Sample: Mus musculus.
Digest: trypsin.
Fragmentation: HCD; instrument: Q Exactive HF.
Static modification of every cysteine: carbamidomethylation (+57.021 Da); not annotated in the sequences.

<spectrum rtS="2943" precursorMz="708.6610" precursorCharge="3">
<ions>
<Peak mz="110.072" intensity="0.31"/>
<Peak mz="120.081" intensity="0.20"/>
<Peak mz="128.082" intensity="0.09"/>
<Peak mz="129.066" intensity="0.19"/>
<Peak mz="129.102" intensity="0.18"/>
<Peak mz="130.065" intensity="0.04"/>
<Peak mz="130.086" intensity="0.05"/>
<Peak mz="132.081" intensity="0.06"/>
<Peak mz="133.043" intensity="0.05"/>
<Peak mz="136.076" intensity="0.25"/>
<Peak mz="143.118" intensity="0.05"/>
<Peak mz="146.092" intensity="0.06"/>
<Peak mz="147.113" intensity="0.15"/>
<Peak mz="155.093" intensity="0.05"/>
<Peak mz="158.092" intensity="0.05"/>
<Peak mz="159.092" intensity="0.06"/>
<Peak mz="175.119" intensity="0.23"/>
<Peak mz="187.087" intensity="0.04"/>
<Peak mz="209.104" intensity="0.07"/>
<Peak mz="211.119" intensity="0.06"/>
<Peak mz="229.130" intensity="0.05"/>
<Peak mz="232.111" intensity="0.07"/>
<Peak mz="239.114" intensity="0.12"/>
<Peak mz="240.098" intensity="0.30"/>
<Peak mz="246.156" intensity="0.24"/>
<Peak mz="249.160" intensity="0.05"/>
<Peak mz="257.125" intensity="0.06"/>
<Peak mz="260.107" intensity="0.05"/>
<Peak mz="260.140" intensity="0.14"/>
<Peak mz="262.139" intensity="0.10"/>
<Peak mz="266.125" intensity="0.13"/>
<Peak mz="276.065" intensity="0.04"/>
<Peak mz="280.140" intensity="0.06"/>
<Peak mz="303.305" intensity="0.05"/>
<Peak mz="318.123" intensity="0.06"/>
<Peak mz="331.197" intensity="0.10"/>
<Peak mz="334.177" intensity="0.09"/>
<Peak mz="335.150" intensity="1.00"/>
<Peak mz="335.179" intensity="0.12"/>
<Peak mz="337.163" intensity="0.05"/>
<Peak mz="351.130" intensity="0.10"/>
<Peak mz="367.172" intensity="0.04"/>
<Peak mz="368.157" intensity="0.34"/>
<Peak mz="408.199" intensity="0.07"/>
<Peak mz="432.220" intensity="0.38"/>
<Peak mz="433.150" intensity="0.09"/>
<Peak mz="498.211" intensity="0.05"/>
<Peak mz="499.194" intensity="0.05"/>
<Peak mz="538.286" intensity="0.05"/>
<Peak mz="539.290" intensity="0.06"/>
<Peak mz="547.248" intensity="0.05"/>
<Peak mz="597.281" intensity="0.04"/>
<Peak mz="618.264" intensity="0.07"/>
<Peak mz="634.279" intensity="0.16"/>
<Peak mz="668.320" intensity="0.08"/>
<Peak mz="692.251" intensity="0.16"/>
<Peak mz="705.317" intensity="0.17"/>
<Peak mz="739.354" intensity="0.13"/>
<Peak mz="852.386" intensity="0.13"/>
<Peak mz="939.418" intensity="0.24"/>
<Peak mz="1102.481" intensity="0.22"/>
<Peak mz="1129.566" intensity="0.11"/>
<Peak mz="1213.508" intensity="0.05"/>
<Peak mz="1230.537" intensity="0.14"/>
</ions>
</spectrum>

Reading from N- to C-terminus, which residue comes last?
Arginine, i.e. R.

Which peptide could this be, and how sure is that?
- QQQMVAAHQYSFASDGEAR [high, 99%]

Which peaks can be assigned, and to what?
175.119 → y1
246.156 → y2
432.220 → y4
547.248 → y5
634.279 → y6
705.317 → y7
852.386 → y8
939.418 → y9
1102.481 → y10
1230.537 → y11
257.125 → b2
158.092 → y1-NH3
1213.508 → y11-NH3
239.114 → b2-H2O
240.098 → b2-NH3
367.172 → b3-H2O
368.157 → b3-NH3
498.211 → b4-H2O
499.194 → b4-NH3
597.281 → b5-H2O
668.320 → b6-H2O
739.354 → b7-H2O
229.130 → a2
209.104 → int(AH)
232.111 → int(QM-CO)
260.107 → int(QM)
266.125 → int(HQ)
280.140 → int(AAH)
337.163 → int(AHQ)
408.199 → int(AAHQ)
110.072 → immonium H
120.081 → immonium F
136.076 → immonium Y